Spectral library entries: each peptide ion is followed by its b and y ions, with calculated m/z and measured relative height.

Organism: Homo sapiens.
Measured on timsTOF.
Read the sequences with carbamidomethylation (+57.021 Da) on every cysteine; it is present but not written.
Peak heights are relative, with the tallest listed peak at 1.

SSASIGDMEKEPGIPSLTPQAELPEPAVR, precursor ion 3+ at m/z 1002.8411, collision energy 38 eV
mz=603.828 y=0.89 assignment=y(11)++
mz=654.351 y=1.00 assignment=y(12)++
mz=668.373 y=0.08 assignment=y(6)
mz=710.893 y=0.78 assignment=y(13)++
mz=802.936 y=0.80 assignment=y(15)++
mz=850.414 y=0.92 assignment=b(17)++
mz=900.938 y=0.84 assignment=b(18)++
mz=910.499 y=0.23 assignment=y(8)
mz=981.536 y=0.80 assignment=y(9)
mz=1013.494 y=0.25 assignment=b(20)++
mz=1113.533 y=0.38 assignment=b(22)++
mz=1135.494 y=0.43 assignment=b(11)
mz=1206.648 y=0.37 assignment=y(11)
mz=1283.123 y=0.58 assignment=b(25)++

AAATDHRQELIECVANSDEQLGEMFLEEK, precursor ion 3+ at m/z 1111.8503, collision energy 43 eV
mz=518.282 y=0.85 assignment=y(4)
mz=603.815 y=0.63 assignment=b(11)++
mz=665.350 y=1.00 assignment=y(5)
mz=796.391 y=0.12 assignment=y(6)
mz=833.404 y=0.60 assignment=b(15)++
mz=982.455 y=0.75 assignment=y(8)
mz=999.943 y=0.76 assignment=y(17)++
mz=1095.539 y=0.52 assignment=y(9)
mz=1120.006 y=0.83 assignment=b(20)++
mz=1176.548 y=0.93 assignment=b(21)++
mz=1206.623 y=0.10 assignment=b(11)
mz=1335.665 y=0.83 assignment=b(12)
mz=1554.699 y=0.63 assignment=y(13)

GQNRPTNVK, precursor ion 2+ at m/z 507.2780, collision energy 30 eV
mz=360.224 y=0.67 assignment=y(3)
mz=456.231 y=0.67 assignment=b(4)
mz=654.332 y=0.36 assignment=b(6)
mz=714.426 y=0.51 assignment=y(6)
mz=768.375 y=0.48 assignment=b(7)
mz=828.469 y=0.71 assignment=y(7)
mz=867.443 y=1.00 assignment=b(8)

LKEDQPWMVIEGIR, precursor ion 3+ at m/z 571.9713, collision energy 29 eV
mz=345.224 y=0.46 assignment=y(3)
mz=449.227 y=0.72 assignment=b(7)++
mz=474.267 y=0.27 assignment=y(4)
mz=486.256 y=0.38 assignment=b(4)
mz=514.747 y=0.50 assignment=b(8)++
mz=550.800 y=0.75 assignment=y(9)++
mz=587.351 y=1.00 assignment=y(5)
mz=614.314 y=0.40 assignment=b(5)
mz=620.823 y=0.19 assignment=b(10)++
mz=685.345 y=0.24 assignment=b(11)++
mz=686.420 y=0.47 assignment=y(6)
mz=817.460 y=0.20 assignment=y(7)
mz=897.446 y=0.23 assignment=b(7)
mz=1003.539 y=0.31 assignment=y(8)
mz=1028.487 y=0.43 assignment=b(8)
mz=1127.555 y=0.48 assignment=b(9)

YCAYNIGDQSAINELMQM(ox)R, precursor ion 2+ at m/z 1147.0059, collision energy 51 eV
mz=395.138 y=0.38 assignment=b(3)
mz=450.213 y=0.48 assignment=y(3)
mz=558.202 y=0.13 assignment=b(4)
mz=581.253 y=0.25 assignment=y(4)
mz=672.245 y=0.18 assignment=b(5)
mz=957.377 y=1.00 assignment=b(8)
mz=1050.507 y=0.21 assignment=y(8)
mz=1085.436 y=0.28 assignment=b(9)
mz=1121.544 y=0.17 assignment=y(9)

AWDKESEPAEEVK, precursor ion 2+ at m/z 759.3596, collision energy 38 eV
mz=373.151 y=0.33 assignment=b(3)
mz=375.224 y=0.75 assignment=y(3)
mz=501.246 y=0.64 assignment=b(4)
mz=504.266 y=1.00 assignment=y(4)
mz=575.304 y=0.51 assignment=y(5)
mz=630.288 y=0.53 assignment=b(5)
mz=672.356 y=0.36 assignment=y(6)
mz=846.363 y=0.08 assignment=b(7)
mz=1017.474 y=0.26 assignment=y(9)

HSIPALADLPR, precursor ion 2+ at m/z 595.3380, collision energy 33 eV
mz=225.098 y=0.93 assignment=b(2)
mz=338.182 y=0.15 assignment=b(3)
mz=385.256 y=0.34 assignment=y(3)
mz=500.283 y=0.35 assignment=y(4)
mz=684.404 y=0.32 assignment=y(6)
mz=755.441 y=0.42 assignment=y(7)
mz=805.420 y=0.16 assignment=b(8)
mz=852.494 y=1.00 assignment=y(8)
mz=918.504 y=0.33 assignment=b(9)
mz=965.578 y=0.85 assignment=y(9)
mz=1052.610 y=0.46 assignment=y(10)

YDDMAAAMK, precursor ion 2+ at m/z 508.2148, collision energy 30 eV
mz=278.153 y=0.27 assignment=y(2)
mz=279.098 y=0.36 assignment=b(2)
mz=349.190 y=0.81 assignment=y(3)
mz=394.124 y=0.76 assignment=b(3)
mz=420.228 y=0.55 assignment=y(4)
mz=491.265 y=1.00 assignment=y(5)
mz=525.165 y=0.21 assignment=b(4)
mz=596.202 y=0.04 assignment=b(5)
mz=622.305 y=0.77 assignment=y(6)
mz=667.239 y=0.26 assignment=b(6)
mz=737.332 y=0.88 assignment=y(7)
mz=852.359 y=0.97 assignment=y(8)